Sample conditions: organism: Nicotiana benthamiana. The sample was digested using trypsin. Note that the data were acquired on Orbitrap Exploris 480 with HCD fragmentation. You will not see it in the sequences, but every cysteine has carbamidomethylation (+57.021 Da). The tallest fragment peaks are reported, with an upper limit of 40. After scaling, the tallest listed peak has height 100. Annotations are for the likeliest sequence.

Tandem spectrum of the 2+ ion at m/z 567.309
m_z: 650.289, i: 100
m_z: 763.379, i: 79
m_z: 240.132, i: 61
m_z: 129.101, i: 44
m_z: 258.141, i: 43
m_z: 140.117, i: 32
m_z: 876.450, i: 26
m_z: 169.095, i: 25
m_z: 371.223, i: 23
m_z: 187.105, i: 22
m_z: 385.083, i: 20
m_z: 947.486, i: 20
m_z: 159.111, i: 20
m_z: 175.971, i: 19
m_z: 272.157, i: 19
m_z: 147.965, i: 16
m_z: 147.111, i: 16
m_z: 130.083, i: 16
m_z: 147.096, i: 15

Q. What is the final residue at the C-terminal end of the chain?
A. Lysine, K.

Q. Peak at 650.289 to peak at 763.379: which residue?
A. The peaks are 113.090 apart, matching leucine or isoleucine (L/I) with residue mass 113.084.

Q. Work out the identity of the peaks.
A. 147.111 y1, 650.289 y6, 763.379 y7, 876.450 y8, 947.486 y9, 187.105 b2, 258.141 b3, 371.223 b4, 129.101 y1-18, 130.083 y1-17, 169.095 b2-18, 240.132 b3-18, 159.111 a2, 272.157 internal-SAL

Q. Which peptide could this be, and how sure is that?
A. VSALIGEESTK - 99%